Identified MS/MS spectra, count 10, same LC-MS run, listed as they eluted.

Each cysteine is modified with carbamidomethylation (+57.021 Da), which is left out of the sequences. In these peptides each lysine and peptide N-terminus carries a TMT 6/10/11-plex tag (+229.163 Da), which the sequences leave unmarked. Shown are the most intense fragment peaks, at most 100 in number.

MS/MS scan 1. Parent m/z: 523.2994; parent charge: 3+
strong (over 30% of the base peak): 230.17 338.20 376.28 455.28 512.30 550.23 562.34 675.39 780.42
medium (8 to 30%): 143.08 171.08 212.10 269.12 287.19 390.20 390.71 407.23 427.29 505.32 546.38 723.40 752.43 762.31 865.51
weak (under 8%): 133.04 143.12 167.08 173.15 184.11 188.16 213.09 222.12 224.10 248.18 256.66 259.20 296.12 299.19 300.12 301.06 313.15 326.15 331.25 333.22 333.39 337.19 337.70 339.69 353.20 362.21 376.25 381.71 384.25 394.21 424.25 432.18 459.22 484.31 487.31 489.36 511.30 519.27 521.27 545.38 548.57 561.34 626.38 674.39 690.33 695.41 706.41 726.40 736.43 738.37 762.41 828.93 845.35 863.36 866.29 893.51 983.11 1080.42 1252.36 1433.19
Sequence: GPAGPNGIP(ox)GEK [0.90]
Formula: C63[13C]8H116N16[15N]2O21 | Backbone bonds with an ion: 10 of 11 | From protein: Collagen alpha-1(III) chain (COL3A1, P02461) | Order not fixed by the main ion series: P5-N6
Marked peaks: 143.08 = internal P(ox)G-CO; 171.08 = internal P(ox)G; 184.11 = internal PN-CO; 212.10 = internal PN; 230.17 = intact tag; 259.20 = a1; 269.12 = internal GPN; 287.19 = b1; 300.12 = internal P(ox)GE; 326.15 = internal GPNG; 338.20 = y4++; 376.28 = y1; 384.25 = b2; 427.29 = a3; 455.28 = b3; 484.31 = a4; 487.31 = y2-H2O; 505.32 = y2; 512.30 = b4; 562.34 = y3; 675.39 = y4; 695.41 = a6; 723.40 = b6; 752.43 = a7; 762.41 = b7-H2O; 780.42 = b7; 865.51 = a8; 893.51 = b8

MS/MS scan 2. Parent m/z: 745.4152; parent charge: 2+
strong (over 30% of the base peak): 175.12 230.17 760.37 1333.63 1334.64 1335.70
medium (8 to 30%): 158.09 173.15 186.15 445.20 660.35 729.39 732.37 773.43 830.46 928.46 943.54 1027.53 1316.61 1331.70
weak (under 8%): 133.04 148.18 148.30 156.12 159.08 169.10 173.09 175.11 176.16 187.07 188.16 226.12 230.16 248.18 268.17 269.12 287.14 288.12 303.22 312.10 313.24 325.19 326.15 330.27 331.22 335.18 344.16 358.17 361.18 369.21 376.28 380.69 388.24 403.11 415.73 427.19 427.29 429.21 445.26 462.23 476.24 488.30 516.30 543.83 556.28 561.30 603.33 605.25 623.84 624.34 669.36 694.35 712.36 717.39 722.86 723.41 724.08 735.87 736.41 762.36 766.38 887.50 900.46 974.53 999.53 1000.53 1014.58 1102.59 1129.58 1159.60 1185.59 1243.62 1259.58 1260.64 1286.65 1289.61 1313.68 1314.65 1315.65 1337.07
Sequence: TGGASGLGLATAER [0.99]
Formula: C59[13C]4H109N18[15N]O22 | Backbone bonds with an ion: 11 of 13 | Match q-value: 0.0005 | From protein: 3-hydroxyacyl-CoA dehydrogenase type-2 (HSD17B10, Q99714) | Specificity: one end was not made by the enzyme | Order not fixed by the main ion series: T11-E13
Marked peaks: 158.09 = y1-NH3; 175.12 = y1; 230.17 = intact tag; 287.14 = y2-NH3; 303.22 = a1; 331.22 = b1; 358.17 = y3-NH3; 388.24 = b2; 445.26 = b3; 476.24 = y4; 488.30 = a4; 516.30 = b4; 603.33 = b5; 660.35 = b6; 717.39 = y7; 736.41 = p-H2O++; 773.43 = b7; 830.46 = b8; 887.50 = y9; 943.54 = b9; 974.53 = y10; 1014.58 = b10; 1102.59 = y12; 1159.60 = y13

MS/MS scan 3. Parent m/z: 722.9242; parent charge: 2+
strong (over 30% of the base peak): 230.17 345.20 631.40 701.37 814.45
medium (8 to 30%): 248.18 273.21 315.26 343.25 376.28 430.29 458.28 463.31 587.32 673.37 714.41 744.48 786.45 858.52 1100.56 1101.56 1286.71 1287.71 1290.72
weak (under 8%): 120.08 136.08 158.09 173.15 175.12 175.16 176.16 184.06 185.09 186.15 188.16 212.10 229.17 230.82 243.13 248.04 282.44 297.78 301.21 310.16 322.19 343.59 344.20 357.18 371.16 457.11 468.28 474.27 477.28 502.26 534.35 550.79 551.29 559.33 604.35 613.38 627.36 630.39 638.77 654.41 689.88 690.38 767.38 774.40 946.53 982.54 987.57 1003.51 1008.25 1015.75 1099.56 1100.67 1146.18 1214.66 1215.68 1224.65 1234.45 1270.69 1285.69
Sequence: DLENLPASK [0.99]
Formula: C58[13C]8H111N13[15N]2O20 | Backbone bonds with an ion: 8 of 8 | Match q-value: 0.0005 | From protein: Actin-related protein 2/3 complex subunit 2 (ARPC2, O15144) | Specificity: one end was not made by the enzyme | Order not fixed by the main ion series: none
Marked peaks: 230.17 = intact tag; 243.13 = internal LE; 345.20 = b1; 357.18 = internal LEN; 376.28 = y1; 430.29 = a2; 458.28 = b2; 463.31 = y2; 534.35 = y3; 559.33 = a3; 587.32 = b3; 613.38 = y4-H2O; 631.40 = y4; 673.37 = a4; 701.37 = b4; 714.41 = p-NH3++; 744.48 = y5; 786.45 = a5; 814.45 = b5; 858.52 = y6; 982.54 = b7; 987.57 = y7

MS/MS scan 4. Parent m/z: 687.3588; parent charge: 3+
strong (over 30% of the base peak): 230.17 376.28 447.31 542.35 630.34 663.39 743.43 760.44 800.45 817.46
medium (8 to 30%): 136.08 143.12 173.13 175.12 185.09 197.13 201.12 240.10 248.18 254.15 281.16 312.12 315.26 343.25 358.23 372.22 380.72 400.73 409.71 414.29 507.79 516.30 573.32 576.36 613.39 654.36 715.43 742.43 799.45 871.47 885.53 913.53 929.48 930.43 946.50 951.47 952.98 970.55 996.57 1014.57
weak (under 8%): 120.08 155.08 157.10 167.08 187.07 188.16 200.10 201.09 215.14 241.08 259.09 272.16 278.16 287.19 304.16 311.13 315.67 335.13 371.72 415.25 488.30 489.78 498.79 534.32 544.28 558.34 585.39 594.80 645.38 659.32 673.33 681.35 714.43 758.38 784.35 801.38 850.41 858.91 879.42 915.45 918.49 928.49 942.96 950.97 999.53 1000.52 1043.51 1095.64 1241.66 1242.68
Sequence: LAQAEEQLEQETRER at M+1 [0.99]
Formula: C82[13C]4H144N25[15N]O32 | Backbone bonds with an ion: 11 of 14 | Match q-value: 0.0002 | From protein: Myosin-14 (MYH14, Q7Z406) | Order not fixed by the main ion series: L8-E9, Q10-E11, T12-R13
Marked peaks: 175.12 = y1; 230.17 = intact tag; 281.16 = y4++; 304.16 = y2; 315.26 = a1; 343.25 = b1; 409.71 = y6++; 414.29 = b2; 542.35 = b3; 544.28 = y4-NH3; 585.39 = a4; 594.80 = y9++; 613.39 = b4; 659.32 = y10++; 673.33 = y5-NH3; 681.35 = p-NH3+++; 714.43 = a5; 742.43 = b5; 743.43 = b5 isotope; 801.38 = y6-NH3; 858.91 = y14++; 871.47 = b6; 930.43 = y7-NH3; 999.53 = b7; 1043.51 = y8-NH3; 1241.66 = b9

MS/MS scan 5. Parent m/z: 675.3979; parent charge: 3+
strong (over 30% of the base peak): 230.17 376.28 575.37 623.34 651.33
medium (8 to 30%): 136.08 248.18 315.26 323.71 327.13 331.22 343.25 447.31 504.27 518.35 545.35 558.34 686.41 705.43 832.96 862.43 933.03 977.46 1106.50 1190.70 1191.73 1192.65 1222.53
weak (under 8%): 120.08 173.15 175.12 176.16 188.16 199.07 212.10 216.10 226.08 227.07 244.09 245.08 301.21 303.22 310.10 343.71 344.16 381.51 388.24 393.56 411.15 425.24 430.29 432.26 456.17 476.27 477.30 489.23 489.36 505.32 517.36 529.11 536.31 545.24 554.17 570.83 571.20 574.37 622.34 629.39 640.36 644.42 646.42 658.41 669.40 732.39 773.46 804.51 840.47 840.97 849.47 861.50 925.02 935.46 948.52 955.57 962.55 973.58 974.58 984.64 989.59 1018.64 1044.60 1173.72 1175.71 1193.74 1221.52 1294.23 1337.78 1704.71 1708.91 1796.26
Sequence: ISQQYLATLENRK at M+2 [0.99]
Formula: C84[13C]8H154N22[15N]2O26 | Backbone bonds with an ion: 10 of 12 | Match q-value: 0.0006 | From protein: Gasdermin-B (GSDMB, Q8TAX9) | Order not fixed by the main ion series: T8-L9, N11-R12
Marked peaks: 136.08 = immonium Y; 230.17 = intact tag; 315.26 = a1; 323.71 = y3++; 343.25 = b1; 376.28 = y1; 388.24 = y4++; 430.29 = b2; 558.34 = b3; 629.39 = y3-NH3; 646.42 = y3; 658.41 = a4; 686.41 = b4; 840.47 = y12++; 840.97 = y12++ isotope; 849.47 = b5; 962.55 = b6; 989.59 = y6; 1173.72 = y8

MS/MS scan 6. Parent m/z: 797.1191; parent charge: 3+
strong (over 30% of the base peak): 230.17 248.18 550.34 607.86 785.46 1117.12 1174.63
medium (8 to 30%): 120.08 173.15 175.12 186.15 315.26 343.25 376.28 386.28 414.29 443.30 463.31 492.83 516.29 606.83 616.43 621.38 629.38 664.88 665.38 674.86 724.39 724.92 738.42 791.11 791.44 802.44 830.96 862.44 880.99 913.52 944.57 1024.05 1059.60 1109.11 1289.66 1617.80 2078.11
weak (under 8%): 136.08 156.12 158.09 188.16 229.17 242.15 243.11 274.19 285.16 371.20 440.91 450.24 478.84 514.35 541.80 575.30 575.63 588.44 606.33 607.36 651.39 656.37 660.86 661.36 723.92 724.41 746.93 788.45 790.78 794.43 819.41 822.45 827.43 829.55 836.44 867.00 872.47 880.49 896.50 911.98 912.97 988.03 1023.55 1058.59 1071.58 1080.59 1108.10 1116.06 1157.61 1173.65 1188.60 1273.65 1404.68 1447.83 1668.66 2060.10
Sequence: IAKGGVN(deam)DNFQGVLQNVR at M+1 [0.90]
Formula: C99[13C]8H176N28[15N]2O31 | Backbone bonds with an ion: 15 of 17 | From protein: Thrombospondin-1 (THBS1, P07996) | Order not fixed by the main ion series: Q15-N16
Marked peaks: 120.08 = immonium F; 158.09 = y1-NH3; 175.12 = y1; 230.17 = intact tag; 242.15 = internal LQ; 243.11 = internal QN; 274.19 = y2; 285.16 = internal QGV; 315.26 = a1; 343.25 = b1; 371.20 = y3-NH3; 386.28 = b3++; 414.29 = b2; 443.30 = b5++; 492.83 = b6++; 516.29 = y4; 550.34 = b7++; 607.86 = b8++; 629.38 = y5; 656.37 = b9-NH3++; 664.88 = b9++; 665.38 = b9++ isotope; 738.42 = b10++; 785.46 = y7; 790.78 = p-H2O+++; 791.11 = p-NH3+++; 791.44 = p-NH3+++ isotope; 802.44 = b11++; 822.45 = b12-NH3++; 830.96 = b12++; 880.49 = b13++; 880.99 = b13++ isotope; 896.50 = y8-NH3; 913.52 = y8; 988.03 = y16++; 1023.55 = y17++; 1024.05 = y17++ isotope; 1157.61 = y10-NH3; 1174.63 = y10; 1289.66 = y11; 1404.68 = y12; 1617.80 = y15

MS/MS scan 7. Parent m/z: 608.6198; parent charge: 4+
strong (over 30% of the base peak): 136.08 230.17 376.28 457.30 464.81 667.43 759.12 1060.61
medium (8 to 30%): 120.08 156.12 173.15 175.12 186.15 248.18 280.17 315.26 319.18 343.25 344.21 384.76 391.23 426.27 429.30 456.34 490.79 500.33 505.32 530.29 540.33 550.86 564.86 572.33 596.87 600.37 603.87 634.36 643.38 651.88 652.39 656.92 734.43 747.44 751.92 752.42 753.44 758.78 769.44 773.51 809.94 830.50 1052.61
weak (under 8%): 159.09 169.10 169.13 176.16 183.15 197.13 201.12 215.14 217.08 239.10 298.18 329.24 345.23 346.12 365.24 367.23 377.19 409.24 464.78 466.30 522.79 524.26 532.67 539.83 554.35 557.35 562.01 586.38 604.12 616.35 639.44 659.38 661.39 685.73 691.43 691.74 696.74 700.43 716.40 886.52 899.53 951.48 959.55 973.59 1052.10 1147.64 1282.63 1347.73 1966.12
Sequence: LLKDAEALSQRLEEK at M+1 [0.99]
Formula: C99[13C]12H191N24[15N]3O32 | Backbone bonds with an ion: 12 of 14 | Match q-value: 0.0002 | From protein: Myosin-10 (MYH10, P35580) | Order not fixed by the main ion series: K3-D4, Q10-R11
Marked peaks: 230.17 = intact tag; 315.26 = a1; 343.25 = b1; 376.28 = y1; 456.34 = b2; 464.81 = b4++; 500.33 = b5++; 505.32 = y2; 562.01 = b11+++; 564.86 = b6++; 586.38 = internal LKD; 600.37 = b7++; 603.87 = p-H2O++++; 604.12 = p-NH3++++; 616.35 = y3-H2O; 634.36 = y3; 651.88 = y9++; 652.39 = y9++ isotope; 656.92 = b8++; 685.73 = b14+++; 691.43 = b9-H2O++; 696.74 = y14+++; 700.43 = b9++; 716.40 = y10++; 747.44 = y4; 751.92 = y11++; 752.42 = y11++ isotope; 886.52 = y5-NH3

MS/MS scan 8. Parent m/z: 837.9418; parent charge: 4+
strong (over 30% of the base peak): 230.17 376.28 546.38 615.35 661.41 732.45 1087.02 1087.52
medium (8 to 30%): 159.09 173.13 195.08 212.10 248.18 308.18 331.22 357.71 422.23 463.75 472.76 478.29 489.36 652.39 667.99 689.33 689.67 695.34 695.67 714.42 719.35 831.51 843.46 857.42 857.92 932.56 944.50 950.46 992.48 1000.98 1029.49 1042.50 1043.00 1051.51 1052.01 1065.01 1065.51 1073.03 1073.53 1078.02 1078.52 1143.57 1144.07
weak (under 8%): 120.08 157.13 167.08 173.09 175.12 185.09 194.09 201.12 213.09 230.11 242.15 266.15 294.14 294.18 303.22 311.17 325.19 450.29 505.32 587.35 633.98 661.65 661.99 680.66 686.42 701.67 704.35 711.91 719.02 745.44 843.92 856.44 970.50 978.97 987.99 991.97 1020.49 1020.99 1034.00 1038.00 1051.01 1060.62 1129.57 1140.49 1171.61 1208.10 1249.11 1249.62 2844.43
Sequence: TFHVETPEEREEWTTAIQTVADGLK at M+3 [0.99]
Formula: C143[13C]8H235N35[15N]2O48 | Backbone bonds with an ion: 19 of 24 | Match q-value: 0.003 | From protein: RAC-alpha serine/threonine-protein kinase (AKT1, P31749) | Order not fixed by the main ion series: P7-E12
Marked peaks: 120.08 = immonium F; 159.09 = immonium W; 173.09 = internal TA; 173.13 = internal TV-CO; 201.12 = internal TV; 212.10 = internal QT-H2O; 230.11 = internal QT; 230.17 = intact tag; 242.15 = internal IQ; 303.22 = a1; 308.18 = b3++; 331.22 = b1; 357.71 = b4++; 376.28 = y1; 422.23 = b5++; 450.29 = a2; 463.75 = b6-H2O++; 472.76 = b6++; 478.29 = b2; 489.36 = y2; 546.38 = y3; 587.35 = y9++; 615.35 = b3; 633.98 = b13+++; 661.41 = y4; 686.42 = a4; 714.42 = b4; 732.45 = y5; 831.51 = y6; 843.46 = b5; 857.42 = b12++; 857.92 = b12++ isotope; 932.56 = y7; 944.50 = b6; 950.46 = b13++; 991.97 = b14-H2O++; 992.48 = b14-NH3++; 1000.98 = b14++; 1042.50 = b15-H2O++; 1043.00 = b15-NH3++; 1051.51 = b15++; 1052.01 = b15++ isotope; 1060.62 = y8; 1078.02 = b16-H2O++; 1078.52 = b16-NH3++; 1087.02 = b16++; 1087.52 = b16++ isotope; 1143.57 = b17++; 1144.07 = b17++ isotope; 1249.11 = b19-H2O++; 1249.62 = b19-NH3++

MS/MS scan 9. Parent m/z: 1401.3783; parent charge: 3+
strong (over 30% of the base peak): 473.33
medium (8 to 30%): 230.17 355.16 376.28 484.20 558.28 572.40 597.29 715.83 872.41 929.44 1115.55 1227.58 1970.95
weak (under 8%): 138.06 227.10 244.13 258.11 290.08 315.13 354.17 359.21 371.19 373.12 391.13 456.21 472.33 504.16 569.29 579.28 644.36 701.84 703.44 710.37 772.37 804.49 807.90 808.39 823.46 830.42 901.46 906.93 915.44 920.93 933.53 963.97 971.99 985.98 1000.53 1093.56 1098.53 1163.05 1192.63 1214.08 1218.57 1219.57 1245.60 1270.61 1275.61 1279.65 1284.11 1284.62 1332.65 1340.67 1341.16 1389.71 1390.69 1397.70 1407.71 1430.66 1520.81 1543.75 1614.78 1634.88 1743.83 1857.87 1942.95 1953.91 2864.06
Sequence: EERGEAVDEGEIAENLPEQEILIQSVCETMVPK at M+2 [0.99]
Formula: C173[13C]8H297N43[15N]2O64S2 | Backbone bonds with an ion: 26 of 32 | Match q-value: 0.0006 | From protein: Cytoplasmic dynein 1 heavy chain 1 (DYNC1H1, Q14204) | Order not fixed by the main ion series: E2-R3, G4-E5, E9-E11, P17-Q19
Marked peaks: 227.10 = internal PE; 230.17 = intact tag; 258.11 = internal EQ; 290.08 = internal CE; 315.13 = internal AEN; 355.16 = internal PEQ; 359.21 = b1; 371.19 = internal QEI; 373.12 = internal CET-H2O; 376.28 = y1; 391.13 = internal CET; 473.33 = y2; 484.20 = internal PEQE; 558.28 = b8++; 572.40 = y3; 597.29 = internal PEQEI; 644.36 = b3; 703.44 = y4; 710.37 = internal PEQEIL; 715.83 = b11++; 772.37 = b12++; 804.49 = y5; 807.90 = b13++; 808.39 = b13++ isotope; 830.42 = b5; 872.41 = b14++; 901.46 = b6; 920.93 = b15-NH3++; 929.44 = b15++; 933.53 = y6; 985.98 = b16++; 1000.53 = b7; 1093.56 = y7; 1098.53 = b8-NH3; 1115.55 = b8; 1163.05 = b19++; 1192.63 = y8; 1218.57 = b20-H2O++; 1227.58 = b20++; 1275.61 = b21-NH3++; 1279.65 = y9; 1284.11 = b21++; 1284.62 = b21++ isotope; 1340.67 = b22++; 1341.16 = b22++ isotope; 1389.71 = y10-H2O; 1390.69 = y10-NH3; 1407.71 = y10; 1430.66 = b11; 1520.81 = y11; 1543.75 = b12; 1614.78 = b13; 1743.83 = b14; 1857.87 = b15; 1942.95 = a16; 1953.91 = b16-NH3; 1970.95 = b16

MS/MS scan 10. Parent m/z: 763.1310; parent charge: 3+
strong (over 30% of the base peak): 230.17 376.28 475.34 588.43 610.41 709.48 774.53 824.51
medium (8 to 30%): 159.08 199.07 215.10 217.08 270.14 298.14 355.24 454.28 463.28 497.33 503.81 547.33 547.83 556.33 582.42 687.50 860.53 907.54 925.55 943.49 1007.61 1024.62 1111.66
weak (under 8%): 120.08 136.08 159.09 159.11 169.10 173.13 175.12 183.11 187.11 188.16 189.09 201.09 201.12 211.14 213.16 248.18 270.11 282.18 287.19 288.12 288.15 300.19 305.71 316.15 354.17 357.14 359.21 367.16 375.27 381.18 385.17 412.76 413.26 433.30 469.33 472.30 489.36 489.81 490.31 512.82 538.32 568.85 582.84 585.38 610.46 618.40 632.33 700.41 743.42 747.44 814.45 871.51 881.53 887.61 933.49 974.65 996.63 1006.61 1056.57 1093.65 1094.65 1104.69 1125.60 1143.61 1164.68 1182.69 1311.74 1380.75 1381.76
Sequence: GPLIVDTVSAESLSVLVK at M+2 [0.99]
Formula: C98[13C]8H183N21[15N]2O31 | Backbone bonds with an ion: 16 of 17 | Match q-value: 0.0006 | From protein: Alanine--tRNA ligase, mitochondrial (AARS2, Q5JTZ9) | Order not fixed by the main ion series: P2-L3
Marked peaks: 159.08 = internal SA; 159.11 = internal VS-CO; 169.10 = internal VS-H2O; 173.13 = internal TV-CO; 183.11 = internal TV-H2O; 187.11 = internal VS; 189.09 = internal DT-CO; 199.07 = internal DT-H2O; 201.09 = internal AE; 201.12 = internal TV; 211.14 = internal PL; 213.16 = internal IV; 215.10 = internal VD; 217.08 = internal DT; 230.17 = intact tag; 270.11 = internal SAE-H2O; 270.14 = internal TVS-H2O; 282.18 = internal LSV-H2O; 287.19 = b1; 288.12 = internal SAE; 288.15 = internal TVS; 298.14 = internal VDT-H2O; 300.19 = internal LSV; 316.15 = internal VDT; 376.28 = y1; 469.33 = a3; 475.34 = y2; 497.33 = b3; 538.32 = internal PLIVD; 582.42 = a4; 588.43 = y3; 610.41 = b4; 687.50 = y4; 709.48 = b5; 774.53 = y5; 824.51 = b6; 887.61 = y6; 907.54 = b7-H2O; 925.55 = b7; 974.65 = y7; 996.63 = a8; 1006.61 = b8-H2O; 1007.61 = b8-H2O isotope; 1024.62 = b8; 1093.65 = b9-H2O; 1094.65 = b9-H2O isotope; 1111.66 = b9; 1164.68 = b10-H2O; 1182.69 = b10; 1311.74 = b11; 1380.75 = b12-H2O; 1381.76 = b12-H2O isotope

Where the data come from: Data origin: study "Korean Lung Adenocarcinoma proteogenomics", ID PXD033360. Species: Homo sapiens. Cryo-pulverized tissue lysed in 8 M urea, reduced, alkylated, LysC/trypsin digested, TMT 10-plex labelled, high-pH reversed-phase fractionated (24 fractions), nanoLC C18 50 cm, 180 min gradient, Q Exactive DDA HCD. Sample details: material: lung tissue; clinical group: never-smoker lung adenocarcinoma without EGFR or ALK alteration; extract: tryptic peptides, high-pH reversed-phase fraction, global proteome; fraction: 13. Enzymatic digestion was performed using trypsin. The fragmentation method was HCD, and the measurements were made on Q Exactive.